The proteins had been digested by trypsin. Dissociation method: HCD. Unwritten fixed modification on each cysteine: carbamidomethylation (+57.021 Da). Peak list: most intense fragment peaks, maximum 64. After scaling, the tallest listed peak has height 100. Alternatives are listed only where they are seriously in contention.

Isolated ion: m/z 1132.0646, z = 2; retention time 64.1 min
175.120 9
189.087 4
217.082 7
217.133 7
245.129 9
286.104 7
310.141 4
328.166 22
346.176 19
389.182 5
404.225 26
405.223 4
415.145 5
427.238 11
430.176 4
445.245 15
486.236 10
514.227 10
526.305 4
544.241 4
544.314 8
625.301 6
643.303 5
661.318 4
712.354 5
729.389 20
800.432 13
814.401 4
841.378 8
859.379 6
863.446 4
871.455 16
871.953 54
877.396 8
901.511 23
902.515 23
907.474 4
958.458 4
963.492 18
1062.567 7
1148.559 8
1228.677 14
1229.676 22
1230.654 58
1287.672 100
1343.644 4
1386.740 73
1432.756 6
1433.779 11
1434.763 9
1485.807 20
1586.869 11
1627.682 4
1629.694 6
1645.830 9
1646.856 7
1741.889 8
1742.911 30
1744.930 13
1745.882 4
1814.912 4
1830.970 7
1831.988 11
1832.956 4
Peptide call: SESEPFTVVGPAVYAPLDSAAR (confident, 99%)
Chemical formula: C101H155N25O34 | Theoretical neutral mass: 2262.1168 Da | Error: -1.0 ppm | Share of listed intensity explained: 58% | Cleavages seen: 13 of 21 | Neutral mass: 2262.115 Da | Stretches of unproven order: S1-E2, S3-E4, P5-F6, P11-A12, P16-D18, S19-A21
Fragment matches:
175.120 9 y1
189.087 4 a2
217.082 7 b2
217.133 7 internal PF-CO
245.129 9 internal PF
286.104 7 b3-H2O
310.141 4 unknown
328.166 22 internal PFT-H2O
346.176 19 internal PFT
389.182 5 unknown
404.225 26 y4
405.223 4 unknown
415.145 5 b4-H2O
427.238 11 unknown
430.176 4 unknown
445.245 15 internal PFTV
486.236 10 unknown
514.227 10 unknown
526.305 4 unknown
544.241 4 unknown
544.314 8 internal PFTVV
625.301 6 unknown
643.303 5 unknown
661.318 4 unknown
712.354 5 y7-NH3
729.389 20 y7
800.432 13 y8
814.401 4 unknown
841.378 8 unknown
859.379 6 b8-H2O
863.446 4 unknown
871.455 16 unknown
871.953 54 unknown
877.396 8 b8
901.511 23 unknown
902.515 23 unknown
907.474 4 y18-NH3++
958.458 4 b9-H2O
963.492 18 y9
1062.567 7 y10
1148.559 8 unknown
1228.677 14 unknown
1229.676 22 unknown
1230.654 58 y12
1287.672 100 y13
1343.644 4 unknown
1386.740 73 y14
1432.756 6 unknown
1433.779 11 unknown
1434.763 9 unknown
1485.807 20 y15
1586.869 11 y16
1627.682 4 unknown
1629.694 6 unknown
1645.830 9 unknown
1646.856 7 unknown
1741.889 8 unknown
1742.911 30 unknown
1744.930 13 unknown
1745.882 4 unknown
1814.912 4 unknown
1830.970 7 y18
1831.988 11 y18 iso1
1832.956 4 unknown